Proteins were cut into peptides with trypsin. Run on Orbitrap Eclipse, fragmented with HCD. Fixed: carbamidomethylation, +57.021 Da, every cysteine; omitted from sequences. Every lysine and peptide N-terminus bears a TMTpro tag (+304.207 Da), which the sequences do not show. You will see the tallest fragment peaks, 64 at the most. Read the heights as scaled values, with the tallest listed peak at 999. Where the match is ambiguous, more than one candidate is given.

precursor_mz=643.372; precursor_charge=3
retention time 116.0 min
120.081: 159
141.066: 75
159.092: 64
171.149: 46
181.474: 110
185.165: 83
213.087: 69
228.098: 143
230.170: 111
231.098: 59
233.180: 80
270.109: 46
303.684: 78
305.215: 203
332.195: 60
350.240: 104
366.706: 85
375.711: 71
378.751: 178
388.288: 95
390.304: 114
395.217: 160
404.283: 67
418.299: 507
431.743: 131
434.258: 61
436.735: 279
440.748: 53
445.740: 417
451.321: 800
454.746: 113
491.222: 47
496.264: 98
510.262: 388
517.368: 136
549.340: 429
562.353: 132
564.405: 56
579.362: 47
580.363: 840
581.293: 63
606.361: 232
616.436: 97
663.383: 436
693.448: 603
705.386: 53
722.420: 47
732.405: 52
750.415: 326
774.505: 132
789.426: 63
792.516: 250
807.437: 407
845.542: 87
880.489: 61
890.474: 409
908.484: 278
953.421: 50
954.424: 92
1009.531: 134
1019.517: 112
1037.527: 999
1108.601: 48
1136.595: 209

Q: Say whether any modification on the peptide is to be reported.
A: Modifications to report: none.

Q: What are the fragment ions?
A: 451.321: y1 +K, 580.363: y2 +E, 693.448: y3 +L, 792.516: y4 +V, 418.299: b1 +I, 549.340: b2 +M, 606.361: b3 +G, 663.383: b4 +G, 750.415: b5 +S, 807.437: b6 +G, 908.484: b7 +T, 1037.527: b8 +E, 1136.595: b9 +V, 562.353: y2-H2O, 774.505: y4-H2O, 732.405: b5-H2O, 789.426: b6-H2O, 890.474: b7-H2O, 1019.517: b8-H2O, 390.304: a1, 722.420: a5, 880.489: a7, 1009.531: a8, 1108.601: a9, 213.087: TE-H2O internal, 231.098: TE internal, 305.215: whole tag

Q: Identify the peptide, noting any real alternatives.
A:
* IMGGSGTEVVLEK (almost certain)